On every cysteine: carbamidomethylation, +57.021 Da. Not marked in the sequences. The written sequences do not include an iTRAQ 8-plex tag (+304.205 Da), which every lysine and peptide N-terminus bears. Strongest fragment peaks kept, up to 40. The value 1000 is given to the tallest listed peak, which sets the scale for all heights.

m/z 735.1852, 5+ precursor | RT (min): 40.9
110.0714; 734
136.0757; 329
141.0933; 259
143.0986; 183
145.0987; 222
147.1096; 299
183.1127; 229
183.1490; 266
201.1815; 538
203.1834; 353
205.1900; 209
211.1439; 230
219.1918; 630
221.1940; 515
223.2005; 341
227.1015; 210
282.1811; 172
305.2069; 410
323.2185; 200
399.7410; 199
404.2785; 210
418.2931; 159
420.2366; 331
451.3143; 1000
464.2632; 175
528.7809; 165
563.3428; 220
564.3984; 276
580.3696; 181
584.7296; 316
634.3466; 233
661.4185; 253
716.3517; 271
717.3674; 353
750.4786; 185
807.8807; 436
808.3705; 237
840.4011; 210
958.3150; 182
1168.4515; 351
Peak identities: 451.3143 y1; 564.3984 y2; 750.4786 y4; 404.2785 b1; 661.4185 b4; 399.7410 b5^2; 464.2632 b6^2; 528.7809 b7^2; 807.8807 b12^2; 110.0714 Imm-H
Peptide: VTGVHEEAQEDDIHDKFSEFGEIK (probable)
Molecular formula: C141[13C]21H251N40[15N]3O53
Monoisotopic mass: 3670.8883 Da
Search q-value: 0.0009
Source protein: RNA-binding protein 8A (C7M84_012981, A0A423SXF6)
Observed mass: 3670.890 Da
Specificity: one end was not made by the enzyme

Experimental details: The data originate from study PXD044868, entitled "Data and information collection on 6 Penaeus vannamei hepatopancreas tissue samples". The analysed material came from Penaeus vannamei. Sample conditions: material: hepatopancreas; treatment: white spot syndrome virus infection; time: 12 h post infection. Protease: trypsin. The mass spectrometer used for acquisition was Q Exactive HF.